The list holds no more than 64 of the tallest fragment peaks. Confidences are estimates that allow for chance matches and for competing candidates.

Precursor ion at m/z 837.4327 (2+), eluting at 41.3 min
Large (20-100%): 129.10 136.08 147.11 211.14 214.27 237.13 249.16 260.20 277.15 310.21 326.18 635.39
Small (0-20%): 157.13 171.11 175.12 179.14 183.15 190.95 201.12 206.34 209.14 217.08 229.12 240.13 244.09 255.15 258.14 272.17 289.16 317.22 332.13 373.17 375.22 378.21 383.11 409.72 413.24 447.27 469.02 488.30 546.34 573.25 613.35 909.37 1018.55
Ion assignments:
| m/z | ion |
|---|---|
| 129.10 | y1-H2O |
| 147.11 | y1 |
| 240.13 | b2-H2O |
| 258.14 | b2 |
| 260.20 | y2 |
| 373.17 | b3 |
| 375.22 | y3 |
| 488.30 | y4 |
| 573.25 | b5 |
Peptide: KEDAENEKLELDLK
Match probability: 99%
Mods: none
Precursor error: -0.7 ppm
Matched intensity: 27%
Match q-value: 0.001
Organism: Saccharomyces cerevisiae
Precursor neutral mass: 1672.851 Da
Residues whose order the peaks leave open: K1-E2, A4-E5, N6-E10

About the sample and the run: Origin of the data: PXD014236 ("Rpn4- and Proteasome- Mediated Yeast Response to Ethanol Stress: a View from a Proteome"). Source organism: Saccharomyces cerevisiae. Proteins were proteolysed with trypsin. What were the spectra measured on? Q Exactive HF.